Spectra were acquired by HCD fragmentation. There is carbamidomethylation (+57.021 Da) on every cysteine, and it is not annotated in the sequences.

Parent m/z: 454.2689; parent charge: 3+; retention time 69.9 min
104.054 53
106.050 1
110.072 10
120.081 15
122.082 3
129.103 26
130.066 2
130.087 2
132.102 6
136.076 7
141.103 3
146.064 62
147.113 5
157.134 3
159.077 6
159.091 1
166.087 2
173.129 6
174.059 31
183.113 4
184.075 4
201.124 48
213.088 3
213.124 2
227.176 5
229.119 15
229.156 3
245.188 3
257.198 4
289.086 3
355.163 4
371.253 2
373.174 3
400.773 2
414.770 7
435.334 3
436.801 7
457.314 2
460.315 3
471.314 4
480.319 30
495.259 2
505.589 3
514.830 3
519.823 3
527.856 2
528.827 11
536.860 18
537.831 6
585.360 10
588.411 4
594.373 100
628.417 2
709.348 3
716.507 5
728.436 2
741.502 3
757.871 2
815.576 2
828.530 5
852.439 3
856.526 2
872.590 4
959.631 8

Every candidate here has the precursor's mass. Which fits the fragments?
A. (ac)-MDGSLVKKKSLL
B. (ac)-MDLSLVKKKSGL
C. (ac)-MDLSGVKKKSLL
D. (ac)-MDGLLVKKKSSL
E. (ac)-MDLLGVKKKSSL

C - (ac)-MDLSGVKKKSLL. Matched ions (b and y): 10 for A, 9 for B, 14 for C, 5 for D and 7 for E.

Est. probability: 99%
Matched peaks: 104.054 immonium M, 132.102 y1, 146.064 a1, 173.129 int. LS-CO, 174.059 b1, 183.113 int. LS-H2O, 201.124 int. LS, 227.176 y2-H2O, 229.119 int. DL, 245.188 y2, 257.198 int. KK, 289.086 b2, 373.174 int. DLSG, 436.801 y8++, 457.314 int. KKSL, 460.315 y4, 471.314 y9-H2O++, 480.319 y9++, 527.856 y10-H2O++, 536.860 y10++, 588.411 y5, 594.373 y11++, 716.507 y6, 815.576 y7, 872.590 y8, 959.631 y9